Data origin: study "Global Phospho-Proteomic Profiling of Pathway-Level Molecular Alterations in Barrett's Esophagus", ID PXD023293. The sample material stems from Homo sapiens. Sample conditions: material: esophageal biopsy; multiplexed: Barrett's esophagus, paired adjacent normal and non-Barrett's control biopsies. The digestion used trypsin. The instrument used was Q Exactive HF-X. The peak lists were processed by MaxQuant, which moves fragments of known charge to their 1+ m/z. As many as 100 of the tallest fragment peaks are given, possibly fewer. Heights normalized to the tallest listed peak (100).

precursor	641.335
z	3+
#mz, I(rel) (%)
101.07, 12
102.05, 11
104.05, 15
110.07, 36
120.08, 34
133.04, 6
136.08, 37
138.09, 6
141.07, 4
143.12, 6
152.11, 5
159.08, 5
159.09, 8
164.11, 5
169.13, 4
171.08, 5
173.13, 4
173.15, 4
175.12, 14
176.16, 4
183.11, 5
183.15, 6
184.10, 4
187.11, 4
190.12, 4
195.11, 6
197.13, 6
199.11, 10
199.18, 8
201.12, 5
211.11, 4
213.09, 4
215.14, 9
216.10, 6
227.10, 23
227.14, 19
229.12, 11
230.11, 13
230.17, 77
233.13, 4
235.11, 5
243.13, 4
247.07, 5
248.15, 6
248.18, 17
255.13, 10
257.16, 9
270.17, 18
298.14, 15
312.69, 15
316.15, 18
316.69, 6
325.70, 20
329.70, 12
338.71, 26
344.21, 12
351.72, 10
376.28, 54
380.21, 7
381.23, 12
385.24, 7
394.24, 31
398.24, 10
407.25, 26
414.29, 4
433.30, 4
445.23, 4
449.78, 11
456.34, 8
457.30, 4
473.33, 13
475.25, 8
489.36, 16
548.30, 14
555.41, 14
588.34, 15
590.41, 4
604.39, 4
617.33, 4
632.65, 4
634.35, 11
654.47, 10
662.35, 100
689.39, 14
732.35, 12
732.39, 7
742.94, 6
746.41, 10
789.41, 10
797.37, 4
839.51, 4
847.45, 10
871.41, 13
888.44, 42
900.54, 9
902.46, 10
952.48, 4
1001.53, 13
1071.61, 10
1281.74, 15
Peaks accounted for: 789.41 -> y7, 344.21 -> b1 +(tmt)-N, 475.25 -> b2 +M, 588.34 -> b3 +I, 689.39 -> b4 +T, 746.41 -> b5 +G, 847.45 -> b6 +T, 101.07 -> immonium Q, 104.05 -> immonium M, 133.04 -> immonium C(cam), 230.17 -> intact tag
Call: (tmt)-NMITGTSQADC(cam)AVLIV, 60%; other, 40%
Precursor neutral mass: 1920.983 Da